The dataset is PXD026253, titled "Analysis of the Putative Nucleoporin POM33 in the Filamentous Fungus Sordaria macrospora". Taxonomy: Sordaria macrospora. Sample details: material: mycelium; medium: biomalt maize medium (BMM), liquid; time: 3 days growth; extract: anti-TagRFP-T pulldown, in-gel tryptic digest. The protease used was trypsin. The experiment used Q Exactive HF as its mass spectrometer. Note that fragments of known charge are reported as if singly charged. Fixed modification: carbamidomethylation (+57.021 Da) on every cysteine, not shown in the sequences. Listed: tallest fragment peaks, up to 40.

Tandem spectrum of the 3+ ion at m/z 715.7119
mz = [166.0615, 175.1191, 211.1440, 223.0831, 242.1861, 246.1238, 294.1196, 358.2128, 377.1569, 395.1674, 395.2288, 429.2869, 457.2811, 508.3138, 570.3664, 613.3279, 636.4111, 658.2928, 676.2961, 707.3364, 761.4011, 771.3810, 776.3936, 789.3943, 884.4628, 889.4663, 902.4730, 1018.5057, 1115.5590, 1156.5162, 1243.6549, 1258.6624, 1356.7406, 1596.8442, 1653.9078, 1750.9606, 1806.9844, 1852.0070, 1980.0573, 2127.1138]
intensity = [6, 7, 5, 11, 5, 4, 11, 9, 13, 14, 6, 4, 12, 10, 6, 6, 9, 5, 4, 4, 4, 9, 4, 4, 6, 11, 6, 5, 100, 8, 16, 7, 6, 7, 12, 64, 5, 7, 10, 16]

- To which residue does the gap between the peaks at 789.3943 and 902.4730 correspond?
  The residue mass of leucine or isoleucine (L/I) is 113.0841, which matches the gap of 113.0787.

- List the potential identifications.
  [+27.9949]-HGATPPSILKPETEEIIER (85%)

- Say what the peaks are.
  166.0615 (b1) | 175.1191 (y1) | 223.0831 (b2) | 242.1861 (int. LK) | 294.1196 (b3) | 377.1569 (b4-H2O) | 395.1674 (b4) | 395.2288 (int. PPSI) | 508.3138 (int. PPSIL) | 613.3279 (y10-H2O++) | 636.4111 (int. PPSILK) | 658.2928 (b7-H2O) | 771.3810 (b8-H2O) | 789.3943 (b8) | 884.4628 (b9-H2O) | 889.4663 (y7) | 902.4730 (b9) | 1018.5057 (y8) | 1115.5590 (y9) | 1243.6549 (y10) | 1356.7406 (y11) | 1653.9078 (y14) | 1750.9606 (y15) | 1852.0070 (y16) | 1980.0573 (y18)

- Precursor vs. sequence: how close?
  The calculated m/z equals 715.7111; accordingly, the error equals +1.2 ppm.

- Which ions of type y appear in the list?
  y1, y7, y8, y9, y10, y11, y14, y15, y16 and y18.

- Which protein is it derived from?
  Transport protein USO1 (SMACR_09359, A0A8S8ZFR5), residues 906 to 924.